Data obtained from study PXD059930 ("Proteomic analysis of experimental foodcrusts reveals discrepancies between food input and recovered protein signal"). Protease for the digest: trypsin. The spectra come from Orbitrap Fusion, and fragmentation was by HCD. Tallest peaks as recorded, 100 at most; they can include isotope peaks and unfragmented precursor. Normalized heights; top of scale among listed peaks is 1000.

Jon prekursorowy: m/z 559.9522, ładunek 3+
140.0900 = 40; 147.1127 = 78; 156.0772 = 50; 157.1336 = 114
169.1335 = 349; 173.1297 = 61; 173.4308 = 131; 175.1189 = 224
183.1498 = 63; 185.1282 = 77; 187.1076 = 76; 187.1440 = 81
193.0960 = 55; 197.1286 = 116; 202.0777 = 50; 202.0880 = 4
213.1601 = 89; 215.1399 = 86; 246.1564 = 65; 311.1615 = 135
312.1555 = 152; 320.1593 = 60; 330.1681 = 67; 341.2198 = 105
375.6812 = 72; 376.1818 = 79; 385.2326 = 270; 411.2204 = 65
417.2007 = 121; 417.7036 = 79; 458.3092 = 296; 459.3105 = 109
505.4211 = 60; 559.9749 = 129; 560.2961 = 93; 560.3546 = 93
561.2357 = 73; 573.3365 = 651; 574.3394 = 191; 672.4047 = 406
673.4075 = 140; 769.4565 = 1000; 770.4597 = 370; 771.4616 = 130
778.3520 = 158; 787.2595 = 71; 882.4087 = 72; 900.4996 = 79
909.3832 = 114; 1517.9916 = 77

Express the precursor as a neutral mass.
The value is 1676.835 Da, the product of (m/z − 1.00728) and 3.

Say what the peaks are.
ion	m/z
y(7)	769.46
y(5)	573.34
y(6)	672.40
y(7) isotope	770.46
internal PV-CO	169.13
y(4)	458.31
y(7)²⁺	385.23
y(1)	175.12
y(5) isotope	574.34
b(6)	778.35
internal PVD	312.16
y(6) isotope	673.41
y(7) 2nd isotope	771.46
internal PV	197.13
internal LA-CO	157.13
y(4) isotope	459.31
internal VL	213.16
y(8)	900.50
internal LA	185.13
y(2)	246.16

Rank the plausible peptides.
HKYGYEMPVDVLAR
Confidence: 99%

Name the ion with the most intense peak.
That peak, m/z 769.4565, is y(7): the last 7 residues (PVDVLAR), charge 1+.

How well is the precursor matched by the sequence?
Using the theoretical m/z of 559.9521, one obtains an error of +0.2 ppm.

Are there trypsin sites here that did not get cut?
Number missed: 1, directly after K2.

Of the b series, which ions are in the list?
b6.